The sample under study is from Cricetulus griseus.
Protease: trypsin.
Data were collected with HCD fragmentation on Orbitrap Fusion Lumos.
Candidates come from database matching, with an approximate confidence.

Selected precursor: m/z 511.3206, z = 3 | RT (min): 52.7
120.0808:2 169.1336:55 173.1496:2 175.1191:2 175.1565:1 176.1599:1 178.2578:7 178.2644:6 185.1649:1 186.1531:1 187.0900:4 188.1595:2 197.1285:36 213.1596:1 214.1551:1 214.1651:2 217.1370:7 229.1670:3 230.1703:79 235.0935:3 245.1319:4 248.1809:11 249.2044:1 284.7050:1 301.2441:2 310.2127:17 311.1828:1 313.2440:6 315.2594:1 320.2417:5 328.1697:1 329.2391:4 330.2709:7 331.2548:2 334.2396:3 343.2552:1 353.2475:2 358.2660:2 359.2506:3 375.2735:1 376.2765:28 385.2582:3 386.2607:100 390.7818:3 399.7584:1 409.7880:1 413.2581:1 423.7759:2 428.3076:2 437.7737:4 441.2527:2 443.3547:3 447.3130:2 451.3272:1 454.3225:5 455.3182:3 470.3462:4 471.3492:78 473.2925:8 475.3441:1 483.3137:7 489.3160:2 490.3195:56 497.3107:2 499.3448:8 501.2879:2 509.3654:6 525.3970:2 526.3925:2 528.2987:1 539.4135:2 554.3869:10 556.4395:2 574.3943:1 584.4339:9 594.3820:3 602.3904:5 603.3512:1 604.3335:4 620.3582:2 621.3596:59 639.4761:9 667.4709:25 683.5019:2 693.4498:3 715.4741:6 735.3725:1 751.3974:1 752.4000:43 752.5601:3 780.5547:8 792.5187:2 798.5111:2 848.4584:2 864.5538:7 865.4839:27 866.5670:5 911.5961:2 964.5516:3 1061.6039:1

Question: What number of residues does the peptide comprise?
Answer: Length: 9 residues.

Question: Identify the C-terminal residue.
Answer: K, lysine.

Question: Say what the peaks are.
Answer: 376.2765 y1; 490.3195 y2; 621.3596 y3; 311.1828 y3++; 752.4000 y4; 865.4839 y5; 964.5516 y6; 1061.6039 y7; 471.3492 b2; 284.7050 b3++; 667.4709 b4; 334.2396 b4++; 780.5547 b5; 390.7818 b5++; 911.5961 b6; 358.2660 y1-H2O; 359.2506 y1-NH3; 473.2925 y2-NH3; 603.3512 y3-H2O; 604.3335 y3-NH3; 735.3725 y4-NH3; 848.4584 y5-NH3; 454.3225 b2-NH3; 443.3547 a2; 639.4761 a4; 752.5601 a5; 169.1336 PV-CO internal; 185.1649 VL-CO internal; 197.1285 PV internal; 213.1596 VL internal; 217.1370 LM-CO internal; 245.1319 LM internal; 310.2127 PVL internal; 441.2527 PVLM internal; 455.3182 K[+229.1629]P internal; 554.3869 K[+229.1629]PV internal; 230.1703 tag ion

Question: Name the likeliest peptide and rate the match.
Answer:
#1 IK[+229.1629]PVLMMNK[+229.1629] (confidence 99%)